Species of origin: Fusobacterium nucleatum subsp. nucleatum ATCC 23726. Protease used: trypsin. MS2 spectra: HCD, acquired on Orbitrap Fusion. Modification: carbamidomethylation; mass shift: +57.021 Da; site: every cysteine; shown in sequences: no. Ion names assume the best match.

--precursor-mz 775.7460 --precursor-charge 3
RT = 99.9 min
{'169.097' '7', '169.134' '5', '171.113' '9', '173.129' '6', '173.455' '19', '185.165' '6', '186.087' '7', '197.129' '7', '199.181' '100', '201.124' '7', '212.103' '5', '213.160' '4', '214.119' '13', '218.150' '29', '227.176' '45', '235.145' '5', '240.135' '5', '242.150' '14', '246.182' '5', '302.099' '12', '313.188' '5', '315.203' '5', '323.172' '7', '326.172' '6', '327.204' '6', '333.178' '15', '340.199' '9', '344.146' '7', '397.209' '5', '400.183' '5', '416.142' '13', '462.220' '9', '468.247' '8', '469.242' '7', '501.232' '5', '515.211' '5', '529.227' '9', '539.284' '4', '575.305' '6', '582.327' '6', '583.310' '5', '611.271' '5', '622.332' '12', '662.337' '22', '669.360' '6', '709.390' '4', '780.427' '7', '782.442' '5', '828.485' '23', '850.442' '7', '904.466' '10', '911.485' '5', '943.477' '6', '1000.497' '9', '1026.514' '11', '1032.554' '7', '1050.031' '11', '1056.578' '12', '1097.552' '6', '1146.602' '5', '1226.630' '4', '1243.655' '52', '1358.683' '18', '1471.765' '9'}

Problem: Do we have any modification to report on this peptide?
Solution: No modification to report.

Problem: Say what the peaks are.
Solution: y2+ +AK (218.150) | y3+ +D (333.178) | y4+ +E (462.220) | y5+ +L (575.305) | y6+ +S (662.337) | y8+ +EI (904.466) | y9+ +K (1032.554) | y10+ +N (1146.602) | y11+ +P (1243.655) | y11++ (622.332) | y12+ +D (1358.683) | y13+ +L (1471.765) | y15++ +DL (850.442) | y17++ +AD (943.477) | y18++ +N (1000.497) | y19++ +V (1050.031) | b2+ +II (227.176) | y2-NH3+ (201.124) | y11-NH3+ (1226.630) | a2+ (199.181) | int. IV-CO (185.165) | int. NA (186.087) | int. PN (212.103) | int. IV (213.160) | int. VN (214.119) | int. ADD (302.099) | int. LDP (326.172) | int. IVN (327.204) | int. PNK (340.199) | int. DDL (344.146) | int. VNAD (400.183) | int. NADD (416.142) | int. PNKE (469.242) | int. PNKEI (582.327) | int. PNKEIS (669.360)

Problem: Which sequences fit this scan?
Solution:
#1 IIVNADDLLDPNKEISLEDAK, 99%

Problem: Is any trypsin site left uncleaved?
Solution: The peptide has 1, after K13.

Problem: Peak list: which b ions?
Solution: b2.

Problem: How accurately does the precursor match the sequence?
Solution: From the calculated m/z, 775.7443, an error of +2.2 ppm follows.